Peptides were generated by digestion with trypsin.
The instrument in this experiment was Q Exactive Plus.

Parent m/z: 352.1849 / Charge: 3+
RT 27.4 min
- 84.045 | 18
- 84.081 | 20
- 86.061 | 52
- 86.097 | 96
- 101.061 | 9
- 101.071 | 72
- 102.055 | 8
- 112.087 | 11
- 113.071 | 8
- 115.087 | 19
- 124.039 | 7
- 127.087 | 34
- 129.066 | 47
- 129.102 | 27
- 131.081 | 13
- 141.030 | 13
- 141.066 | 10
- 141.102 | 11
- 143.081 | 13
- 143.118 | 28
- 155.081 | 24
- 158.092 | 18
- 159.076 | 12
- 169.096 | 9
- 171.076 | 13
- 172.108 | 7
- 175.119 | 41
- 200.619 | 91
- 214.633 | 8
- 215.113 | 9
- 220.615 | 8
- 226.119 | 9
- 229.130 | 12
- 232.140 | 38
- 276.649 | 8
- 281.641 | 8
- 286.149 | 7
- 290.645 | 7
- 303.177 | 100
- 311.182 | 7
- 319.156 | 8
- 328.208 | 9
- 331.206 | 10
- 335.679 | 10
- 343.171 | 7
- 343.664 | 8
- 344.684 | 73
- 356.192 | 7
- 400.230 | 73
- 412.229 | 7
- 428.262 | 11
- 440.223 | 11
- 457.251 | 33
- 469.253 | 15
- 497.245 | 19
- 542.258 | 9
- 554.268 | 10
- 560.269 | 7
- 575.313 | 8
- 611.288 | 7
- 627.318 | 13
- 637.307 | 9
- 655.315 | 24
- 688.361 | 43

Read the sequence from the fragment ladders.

The precursor's neutral mass is 1053.533 Da, given m/z 352.1849 and charge 3+.

y series | from C-terminus | start H2O + H+ (19.018):
y1 175.119: +156.101 = R
y2 232.140: +57.021 = G
y3 303.177: +71.037 = A
y4 400.230: +97.053 = P
y5 457.251: +57.021 = G
Remainder from the last y ion to MH+: 597.29 = an unassigned stretch

b series, N-terminal end first, starting from the mass of a proton (1.007):
b2 155.081: +154.074 = a gap that could be G + P
b3 311.182: +156.101 = R
b 497.245: +186.063 = a gap that could be W, or A + D, or E + G
b 655.315: +158.070 = a gap that could be A + S, or G + T

From b 497.245, y 457.251 and the neutral mass: 101.05 = T

Partial sequence: [154.074 Da]R[186.063 Da]TGPAGR.

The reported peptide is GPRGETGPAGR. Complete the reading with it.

Gap 154.074 -> GP (154.074)
Gap 186.063 -> GE (186.064)
Calculated mass 1053.532 Da; observed 1053.533 Da.

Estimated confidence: 99%
Matched peaks: 175.119: y1; 232.140: y2; 303.177: y3; 400.230: y4; 200.619: y4^2; 457.251: y5; 229.130: y5^2; 155.081: b2; 311.182: b3; 497.245: b5; 655.315: b7; 158.092: y1-17; 215.113: y2-17; 286.149: y3-17; 440.223: y5-17; 220.615: y5-17^2; 290.645: b6-18^2; 637.307: b7-18; 319.156: b7-18^2; 127.087: a2; 469.253: a5; 627.318: a7; 101.071: internal AG-28; 129.066: internal AG; 131.081: internal TG-28; 141.066: internal TG-18; 141.102: internal PA-28; 159.076: internal TG; 169.096: internal PA; 226.119: internal GPA; 343.171: internal RGE; 84.045: Imm-E-18; 102.055: Imm-E; 112.087: Imm-R-17